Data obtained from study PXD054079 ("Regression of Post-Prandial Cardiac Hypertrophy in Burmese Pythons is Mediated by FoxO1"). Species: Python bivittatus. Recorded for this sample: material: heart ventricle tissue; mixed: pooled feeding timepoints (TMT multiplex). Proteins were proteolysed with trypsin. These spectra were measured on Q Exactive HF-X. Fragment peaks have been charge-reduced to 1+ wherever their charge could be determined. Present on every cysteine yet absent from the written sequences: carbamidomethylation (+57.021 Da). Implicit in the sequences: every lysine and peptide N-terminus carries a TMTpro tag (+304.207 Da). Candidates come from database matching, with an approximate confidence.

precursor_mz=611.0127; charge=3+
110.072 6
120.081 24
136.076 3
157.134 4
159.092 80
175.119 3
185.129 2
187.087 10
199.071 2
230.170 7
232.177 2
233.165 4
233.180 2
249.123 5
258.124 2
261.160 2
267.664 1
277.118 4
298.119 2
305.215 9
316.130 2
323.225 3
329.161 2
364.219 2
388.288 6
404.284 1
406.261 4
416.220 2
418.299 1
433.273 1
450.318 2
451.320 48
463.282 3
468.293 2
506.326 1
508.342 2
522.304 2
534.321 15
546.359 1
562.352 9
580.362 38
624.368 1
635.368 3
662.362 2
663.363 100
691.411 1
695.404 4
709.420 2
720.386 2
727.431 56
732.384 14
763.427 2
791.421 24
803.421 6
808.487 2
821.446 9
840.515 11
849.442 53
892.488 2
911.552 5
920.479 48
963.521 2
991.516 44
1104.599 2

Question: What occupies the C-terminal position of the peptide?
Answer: Lysine (K).

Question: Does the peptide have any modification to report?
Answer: Negative.

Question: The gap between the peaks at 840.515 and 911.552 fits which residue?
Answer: Between the peaks lies a gap of 71.037, matching alanine (A), for which the residue mass is 71.037.

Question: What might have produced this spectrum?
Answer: TGAEWAAIFEK (prob. 0.99)

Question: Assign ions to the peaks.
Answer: {"y1": 451.320, "y2": 580.362, "y3": 727.431, "y3 2+": 364.219, "y4": 840.515, "y5": 911.552, "b1": 406.261, "b2": 463.282, "b3": 534.321, "b4": 663.363, "b5": 849.442, "b6": 920.479, "b7": 991.516, "b8": 1104.599, "y2-H2O": 562.352, "y3-H2O": 709.420, "a3": 506.326, "a4": 635.368, "a5": 821.446, "a6": 892.488, "a7": 963.521, "internal AI-CO": 157.134, "internal AI": 185.129, "internal IF-CO": 233.165, "internal FE-CO": 249.123, "internal WA": 258.124, "internal IF": 261.160, "internal FE": 277.118, "internal EW-H2O": 298.119, "internal EW": 316.130, "internal WAA": 329.161, "immonium F": 120.081, "immonium W": 159.092, "whole tag": 305.215}

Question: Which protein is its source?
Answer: Phospholipase B-like (PLBD2, A0A9F2WDV1), residues 270 to 280.

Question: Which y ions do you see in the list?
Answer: y1, y2, y3, y4 and y5.